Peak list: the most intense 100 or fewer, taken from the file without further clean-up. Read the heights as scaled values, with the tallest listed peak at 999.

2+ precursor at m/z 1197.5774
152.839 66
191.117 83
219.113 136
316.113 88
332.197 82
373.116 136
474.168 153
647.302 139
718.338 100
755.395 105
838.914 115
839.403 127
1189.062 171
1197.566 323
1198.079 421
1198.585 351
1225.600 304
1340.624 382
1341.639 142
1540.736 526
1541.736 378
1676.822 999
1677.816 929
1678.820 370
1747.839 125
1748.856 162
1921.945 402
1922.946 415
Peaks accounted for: 191.12: a2+; 219.11: b2+; 316.11: internal DEA; 332.20: b3+; 647.30: b6+; 718.34: b7+; 755.40: y7+; 838.91: y16++; 1189.06: parent-NH3++; 1676.82: y16+; 1677.82: y16+ isotope; 1678.82: y16+ 2nd isotope; 1747.84: y17+; 1748.86: y17+ isotope
Leading candidate: AFLDEAAPLESGSHVDATSYSVK - 0.60; else other - 0.40
Observed mass: 2393.140 Da

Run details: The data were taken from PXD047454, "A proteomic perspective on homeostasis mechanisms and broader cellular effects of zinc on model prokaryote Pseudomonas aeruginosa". The analysed material came from Pseudomonas aeruginosa PAO1. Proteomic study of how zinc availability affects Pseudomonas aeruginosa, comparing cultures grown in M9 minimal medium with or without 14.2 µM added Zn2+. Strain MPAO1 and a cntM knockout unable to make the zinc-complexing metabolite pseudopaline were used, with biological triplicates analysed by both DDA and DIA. Sample details: material: cells; medium: M9 minimal medium; time: 16 h (mid-log phase). Cleaved with trypsin. Instrument used: Q Exactive.